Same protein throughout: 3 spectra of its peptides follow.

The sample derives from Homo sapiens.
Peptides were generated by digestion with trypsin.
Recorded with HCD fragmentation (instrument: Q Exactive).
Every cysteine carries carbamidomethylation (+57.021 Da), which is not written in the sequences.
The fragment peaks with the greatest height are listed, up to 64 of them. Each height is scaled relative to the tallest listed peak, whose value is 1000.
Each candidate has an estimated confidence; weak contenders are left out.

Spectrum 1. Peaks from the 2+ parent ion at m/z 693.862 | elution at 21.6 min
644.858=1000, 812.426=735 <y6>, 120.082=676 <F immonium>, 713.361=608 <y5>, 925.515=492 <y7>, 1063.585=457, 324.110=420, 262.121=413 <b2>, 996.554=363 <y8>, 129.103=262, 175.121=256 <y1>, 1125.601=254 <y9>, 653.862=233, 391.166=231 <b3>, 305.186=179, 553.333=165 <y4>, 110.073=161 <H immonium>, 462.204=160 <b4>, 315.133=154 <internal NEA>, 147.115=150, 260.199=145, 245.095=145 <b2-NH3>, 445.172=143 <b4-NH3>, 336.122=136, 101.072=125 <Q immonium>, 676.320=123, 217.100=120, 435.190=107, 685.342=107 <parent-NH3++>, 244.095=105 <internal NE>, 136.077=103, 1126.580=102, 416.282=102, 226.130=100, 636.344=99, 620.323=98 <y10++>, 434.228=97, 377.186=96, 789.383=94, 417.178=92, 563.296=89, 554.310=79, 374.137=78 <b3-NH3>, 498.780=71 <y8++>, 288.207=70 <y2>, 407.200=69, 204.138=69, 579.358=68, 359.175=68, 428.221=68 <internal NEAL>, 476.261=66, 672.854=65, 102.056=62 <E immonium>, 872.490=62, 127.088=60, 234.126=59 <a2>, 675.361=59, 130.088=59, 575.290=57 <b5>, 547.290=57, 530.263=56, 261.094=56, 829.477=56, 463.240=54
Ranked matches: {"FNEALVCHQIR": "very high, 99%"}

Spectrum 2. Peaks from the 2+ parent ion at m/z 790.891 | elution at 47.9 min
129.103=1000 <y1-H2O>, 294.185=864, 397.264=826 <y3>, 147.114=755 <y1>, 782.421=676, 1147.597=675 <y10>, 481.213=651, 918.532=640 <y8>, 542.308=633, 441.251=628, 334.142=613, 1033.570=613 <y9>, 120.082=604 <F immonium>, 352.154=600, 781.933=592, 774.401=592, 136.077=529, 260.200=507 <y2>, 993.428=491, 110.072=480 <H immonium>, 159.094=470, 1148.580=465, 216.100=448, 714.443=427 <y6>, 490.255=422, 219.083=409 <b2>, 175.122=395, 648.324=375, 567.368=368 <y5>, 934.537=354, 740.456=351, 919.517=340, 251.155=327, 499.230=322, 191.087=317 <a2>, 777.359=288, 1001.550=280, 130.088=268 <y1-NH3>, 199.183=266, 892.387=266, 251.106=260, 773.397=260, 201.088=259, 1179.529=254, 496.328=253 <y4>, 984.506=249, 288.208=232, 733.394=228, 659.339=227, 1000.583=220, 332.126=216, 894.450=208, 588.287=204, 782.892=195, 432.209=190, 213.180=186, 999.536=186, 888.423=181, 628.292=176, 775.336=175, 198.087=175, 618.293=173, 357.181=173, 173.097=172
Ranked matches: {"MSSQNDGFFAVHLK": "very high, 99%"}

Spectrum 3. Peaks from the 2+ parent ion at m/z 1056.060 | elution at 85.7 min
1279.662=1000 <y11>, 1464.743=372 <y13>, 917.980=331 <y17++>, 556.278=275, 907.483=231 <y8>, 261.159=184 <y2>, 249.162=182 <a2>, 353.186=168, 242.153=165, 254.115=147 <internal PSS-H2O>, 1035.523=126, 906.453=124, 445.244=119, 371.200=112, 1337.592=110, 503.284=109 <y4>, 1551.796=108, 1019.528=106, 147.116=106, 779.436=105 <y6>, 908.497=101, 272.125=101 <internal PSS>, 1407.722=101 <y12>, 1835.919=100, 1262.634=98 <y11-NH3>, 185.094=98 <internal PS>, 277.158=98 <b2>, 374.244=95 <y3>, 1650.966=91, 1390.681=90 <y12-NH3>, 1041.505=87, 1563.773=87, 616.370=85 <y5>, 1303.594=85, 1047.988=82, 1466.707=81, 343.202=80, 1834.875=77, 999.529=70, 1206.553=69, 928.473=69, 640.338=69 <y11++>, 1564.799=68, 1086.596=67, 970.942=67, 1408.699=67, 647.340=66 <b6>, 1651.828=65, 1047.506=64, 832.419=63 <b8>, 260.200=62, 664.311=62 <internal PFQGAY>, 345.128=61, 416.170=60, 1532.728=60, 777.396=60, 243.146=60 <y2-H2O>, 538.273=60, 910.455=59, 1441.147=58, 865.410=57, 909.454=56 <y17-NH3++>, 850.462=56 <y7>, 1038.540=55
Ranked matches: {"LYPSSVGQPFQGAYLEINK": "very high, 99%"}

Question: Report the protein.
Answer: Unconventional myosin-Ib (MYO1B, O43795).

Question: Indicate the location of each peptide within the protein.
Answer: FNEALVCHQIR (607-617), LYPSSVGQPFQGAYLEINK (954-972), MSSQNDGFFAVHLK (1039-1052).

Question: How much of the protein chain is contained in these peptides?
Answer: 4% of the protein: 44 of 1136 residues.